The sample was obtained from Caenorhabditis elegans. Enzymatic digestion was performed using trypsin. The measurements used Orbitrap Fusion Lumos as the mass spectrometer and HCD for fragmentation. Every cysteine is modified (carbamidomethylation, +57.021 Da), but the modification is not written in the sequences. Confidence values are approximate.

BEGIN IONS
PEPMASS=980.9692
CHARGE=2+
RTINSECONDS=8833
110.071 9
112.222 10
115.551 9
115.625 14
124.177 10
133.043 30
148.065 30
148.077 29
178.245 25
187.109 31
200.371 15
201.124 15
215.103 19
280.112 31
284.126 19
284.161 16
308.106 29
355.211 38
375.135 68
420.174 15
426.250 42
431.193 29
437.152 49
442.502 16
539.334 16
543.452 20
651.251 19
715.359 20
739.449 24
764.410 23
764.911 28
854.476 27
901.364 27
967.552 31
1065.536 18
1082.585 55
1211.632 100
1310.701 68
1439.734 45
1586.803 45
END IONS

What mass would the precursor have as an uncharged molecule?
Evaluating 2 × (m/z − 1.00728) gives 1959.924 Da.

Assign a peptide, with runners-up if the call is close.
DVCFEVEDLDSIIAHAK
How sure: almost certain, 99%

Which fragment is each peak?
110.071 [immonium H] | 133.043 [immonium C(cam)] | 187.109 [a2] | 201.124 [y2-NH3] | 215.103 [b2] | 280.112 [CF-CO internal] | 308.106 [CF internal] | 355.211 [y3] | 375.135 [b3] | 426.250 [y4] | 437.152 [CFE internal] | 539.334 [y5] | 651.251 [b5] | 739.449 [y7] | 854.476 [y8] | 967.552 [y9] | 1082.585 [y10] | 1211.632 [y11] | 1310.701 [y12] | 1439.734 [y13] | 1586.803 [y14]